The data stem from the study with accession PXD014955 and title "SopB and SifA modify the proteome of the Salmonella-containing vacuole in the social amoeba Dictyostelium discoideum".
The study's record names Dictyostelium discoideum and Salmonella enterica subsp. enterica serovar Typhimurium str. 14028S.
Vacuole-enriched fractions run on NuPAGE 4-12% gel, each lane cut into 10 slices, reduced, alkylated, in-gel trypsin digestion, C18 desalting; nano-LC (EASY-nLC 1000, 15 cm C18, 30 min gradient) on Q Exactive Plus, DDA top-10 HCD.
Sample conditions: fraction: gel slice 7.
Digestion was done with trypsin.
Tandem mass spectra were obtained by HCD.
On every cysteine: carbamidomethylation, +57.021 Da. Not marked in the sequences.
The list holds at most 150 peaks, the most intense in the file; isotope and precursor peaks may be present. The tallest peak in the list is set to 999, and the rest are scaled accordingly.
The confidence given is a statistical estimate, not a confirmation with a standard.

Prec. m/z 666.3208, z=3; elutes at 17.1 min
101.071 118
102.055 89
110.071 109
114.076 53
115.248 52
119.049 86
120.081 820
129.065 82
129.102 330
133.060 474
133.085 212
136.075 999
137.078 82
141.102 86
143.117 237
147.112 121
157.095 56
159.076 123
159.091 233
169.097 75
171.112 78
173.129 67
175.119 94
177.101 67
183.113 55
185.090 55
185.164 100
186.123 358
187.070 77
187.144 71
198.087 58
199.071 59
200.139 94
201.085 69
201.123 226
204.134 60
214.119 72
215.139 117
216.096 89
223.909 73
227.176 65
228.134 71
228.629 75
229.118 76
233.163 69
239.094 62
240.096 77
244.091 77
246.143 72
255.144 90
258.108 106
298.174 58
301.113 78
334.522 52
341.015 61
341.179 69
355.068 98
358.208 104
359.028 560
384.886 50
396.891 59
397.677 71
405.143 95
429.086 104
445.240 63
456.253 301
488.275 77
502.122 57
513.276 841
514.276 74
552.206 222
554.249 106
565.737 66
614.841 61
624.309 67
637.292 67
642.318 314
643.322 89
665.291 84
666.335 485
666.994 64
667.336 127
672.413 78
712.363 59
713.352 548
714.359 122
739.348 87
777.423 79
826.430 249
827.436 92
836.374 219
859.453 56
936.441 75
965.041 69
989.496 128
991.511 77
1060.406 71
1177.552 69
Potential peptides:
1. DAAM(ox)FIQSQYLAQ(deam)GPSPR	very strong
Theoretical neutral mass: 1995.9360 Da | Precursor error: +2.3 ppm | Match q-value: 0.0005 | Protein's organism: Dictyostelium discoideum | Measured neutral mass: 1995.941 Da
Fragment annotation:
Y immonium	136.075
y(5)	513.276
F immonium	120.081
y(7)	713.352
y(6)	642.318
y(4)	456.253
y(8)	826.430
b(5)	552.206
y(9)	989.496
a(2)	159.076
y(7) iso1	714.359
Q immonium	101.071
b(3)	258.108
b(4)	405.143
y(1)	175.119
y(8) iso1	827.436
y(2)-NH3	255.144
QS internal	216.096
y(6) iso1	643.322
Y immonium iso1	137.078
b(2)	187.070
b(3)-H2O	240.096
y(4)^2+	228.629
y(5) iso1	514.276
AQ(deam) internal	201.085
y(6)-H2O	624.309
QS-H2O internal	198.087
PS-CO internal	157.095
PS internal	185.090